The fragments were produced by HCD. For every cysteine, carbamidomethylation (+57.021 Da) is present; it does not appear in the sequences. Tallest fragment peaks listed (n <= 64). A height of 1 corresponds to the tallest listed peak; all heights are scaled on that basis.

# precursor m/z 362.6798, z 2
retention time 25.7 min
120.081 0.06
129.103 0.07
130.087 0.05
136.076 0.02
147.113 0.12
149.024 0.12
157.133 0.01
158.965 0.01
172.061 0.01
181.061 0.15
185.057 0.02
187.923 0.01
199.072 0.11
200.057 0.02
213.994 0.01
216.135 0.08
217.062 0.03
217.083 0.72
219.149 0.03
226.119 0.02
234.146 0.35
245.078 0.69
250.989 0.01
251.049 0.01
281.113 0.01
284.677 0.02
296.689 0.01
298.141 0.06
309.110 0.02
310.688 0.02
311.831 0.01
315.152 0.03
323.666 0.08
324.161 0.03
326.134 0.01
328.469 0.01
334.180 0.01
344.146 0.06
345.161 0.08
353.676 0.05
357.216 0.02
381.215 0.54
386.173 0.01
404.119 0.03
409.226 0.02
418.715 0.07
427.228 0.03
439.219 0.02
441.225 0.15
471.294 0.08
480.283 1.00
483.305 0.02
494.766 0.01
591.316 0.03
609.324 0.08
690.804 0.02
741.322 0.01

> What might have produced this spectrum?
1. DEVFSK, secure, 98%

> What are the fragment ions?
120.081 imm. F
129.103 y1-H2O
130.087 y1-NH3
147.113 y1
216.135 y2-H2O
217.083 a2
234.146 y2
245.078 b2
326.134 b3-H2O
344.146 b3
353.676 precursor-H2O++
381.215 y3
480.283 y4
591.316 y5-H2O
609.324 y5

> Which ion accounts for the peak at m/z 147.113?
m/z 147.113 is assigned as y1, that is, the last residue (K), charge 1+.

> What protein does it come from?
Putative heat shock protein HSP 90-beta 4 (HSP90AB4P, Q58FF6), residues 338 to 343; number of other genes with the same peptide: 1.

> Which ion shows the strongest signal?
What appears at m/z 480.283 is y4, namely the last 4 residues (VFSK), charge 1+.